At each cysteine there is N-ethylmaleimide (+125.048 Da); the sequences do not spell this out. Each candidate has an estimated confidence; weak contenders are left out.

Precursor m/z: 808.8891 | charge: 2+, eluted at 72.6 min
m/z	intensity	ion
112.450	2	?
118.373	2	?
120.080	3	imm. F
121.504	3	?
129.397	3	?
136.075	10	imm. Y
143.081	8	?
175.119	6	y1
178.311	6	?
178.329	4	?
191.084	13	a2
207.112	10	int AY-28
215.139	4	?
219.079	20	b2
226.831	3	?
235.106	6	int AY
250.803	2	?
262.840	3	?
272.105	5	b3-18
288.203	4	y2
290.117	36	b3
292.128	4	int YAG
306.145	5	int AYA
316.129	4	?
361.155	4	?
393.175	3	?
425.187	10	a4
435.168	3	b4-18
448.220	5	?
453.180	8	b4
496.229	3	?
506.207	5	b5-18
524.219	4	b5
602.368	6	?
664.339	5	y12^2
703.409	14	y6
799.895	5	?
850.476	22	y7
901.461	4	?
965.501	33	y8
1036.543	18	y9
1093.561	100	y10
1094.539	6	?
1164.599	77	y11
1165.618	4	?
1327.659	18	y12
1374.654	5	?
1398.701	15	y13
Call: SMAYAGADFTNSLLR
Posterior probability: 0.99
Alternative assignments: nothing close
Modifications: none
Molecular formula: C70H109N19O23S
Calculated mass: 1615.7664 Da
Precursor mass error: -1.7 ppm
Share of listed intensity explained: 83%
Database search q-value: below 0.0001
Neutral mass: 1615.764 Da
Termini: one end was not made by the enzyme
Order taken from the database: S1-M2, T10-L13

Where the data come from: Organisms in this study: Yarrowia lipolytica and Rhodotorula toruloides. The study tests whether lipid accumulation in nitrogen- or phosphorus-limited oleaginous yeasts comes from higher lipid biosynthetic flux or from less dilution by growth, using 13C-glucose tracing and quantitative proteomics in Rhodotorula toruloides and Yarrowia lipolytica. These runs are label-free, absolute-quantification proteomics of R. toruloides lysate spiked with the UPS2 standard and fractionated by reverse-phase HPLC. Experimental condition: strain: IFO0880; material: cells; method: label-free data-dependent acquisition, Orbitrap Fusion Lumos. Protein digestion was performed with trypsin. The spectra were recorded with HCD fragmentation.